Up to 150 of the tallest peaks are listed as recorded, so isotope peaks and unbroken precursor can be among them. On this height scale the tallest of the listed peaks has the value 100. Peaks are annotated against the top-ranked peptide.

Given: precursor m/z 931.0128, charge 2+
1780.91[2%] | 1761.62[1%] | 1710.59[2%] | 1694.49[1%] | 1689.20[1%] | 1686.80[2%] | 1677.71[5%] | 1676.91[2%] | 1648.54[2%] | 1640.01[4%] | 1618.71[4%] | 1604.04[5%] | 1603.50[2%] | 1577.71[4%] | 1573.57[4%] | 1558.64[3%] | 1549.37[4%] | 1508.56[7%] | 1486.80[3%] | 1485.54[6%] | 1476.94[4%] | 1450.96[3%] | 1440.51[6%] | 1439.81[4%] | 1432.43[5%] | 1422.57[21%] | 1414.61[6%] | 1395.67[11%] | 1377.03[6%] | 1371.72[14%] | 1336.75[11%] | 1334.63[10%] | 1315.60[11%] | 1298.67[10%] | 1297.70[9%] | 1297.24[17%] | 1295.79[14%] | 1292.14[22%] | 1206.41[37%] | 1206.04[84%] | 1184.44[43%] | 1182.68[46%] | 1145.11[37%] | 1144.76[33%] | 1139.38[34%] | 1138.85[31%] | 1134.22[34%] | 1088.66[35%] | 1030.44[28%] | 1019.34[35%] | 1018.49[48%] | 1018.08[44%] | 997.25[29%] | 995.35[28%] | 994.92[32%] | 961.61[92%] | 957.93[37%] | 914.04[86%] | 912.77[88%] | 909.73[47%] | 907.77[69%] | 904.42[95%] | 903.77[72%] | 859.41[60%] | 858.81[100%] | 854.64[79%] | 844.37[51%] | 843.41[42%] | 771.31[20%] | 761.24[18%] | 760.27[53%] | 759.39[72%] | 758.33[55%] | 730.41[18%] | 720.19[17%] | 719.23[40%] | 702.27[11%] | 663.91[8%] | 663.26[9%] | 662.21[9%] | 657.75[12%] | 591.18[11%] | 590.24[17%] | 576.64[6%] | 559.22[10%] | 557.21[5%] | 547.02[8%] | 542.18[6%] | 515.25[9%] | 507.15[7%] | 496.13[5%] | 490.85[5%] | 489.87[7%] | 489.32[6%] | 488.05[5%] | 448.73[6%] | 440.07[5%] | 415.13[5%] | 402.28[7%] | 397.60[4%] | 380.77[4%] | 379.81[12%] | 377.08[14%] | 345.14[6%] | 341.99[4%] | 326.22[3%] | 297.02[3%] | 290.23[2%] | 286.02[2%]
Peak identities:
1018.49  y9
843.41  b8
719.23  y7
1019.34  y9 13C
730.41  b7
720.19  y7 13C
377.08  y3
1371.72  b13
702.27  y7-NH3 or a7
662.21  y6
547.02  y5
542.18  b5-H2O
1414.61  y13
1577.71  y14
290.23  y2
1686.80  b16
Best match: VLAYLLGLWIGDGLSDR
Posterior probability: 90%
PTMs: none
Chemical formula: C87H137N21O24
Calculated monoisotopic mass: 1860.0145 Da
Mass error: -1.9 ppm
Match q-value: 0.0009
Protein: V-type proton ATPase catalytic subunit A (VMA1, P17255)
Taxon: Saccharomyces cerevisiae
Precursor neutral mass: 1860.011 Da

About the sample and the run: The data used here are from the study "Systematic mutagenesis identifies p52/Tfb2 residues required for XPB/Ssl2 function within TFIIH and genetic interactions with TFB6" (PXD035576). Sample from Saccharomyces cerevisiae. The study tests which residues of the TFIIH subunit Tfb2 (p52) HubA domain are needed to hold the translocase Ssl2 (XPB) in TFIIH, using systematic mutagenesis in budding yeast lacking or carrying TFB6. Sample conditions: material: Rad3-protein A immunoprecipitate (TFIIH) from whole-cell extract; medium: CSM minus leucine; extract: IgG pull-down, TEV elution, trypsin digest. Protease: trypsin. Source instrument: Orbitrap Eclipse. Expect fragment mass errors of up to 0.5 m/z.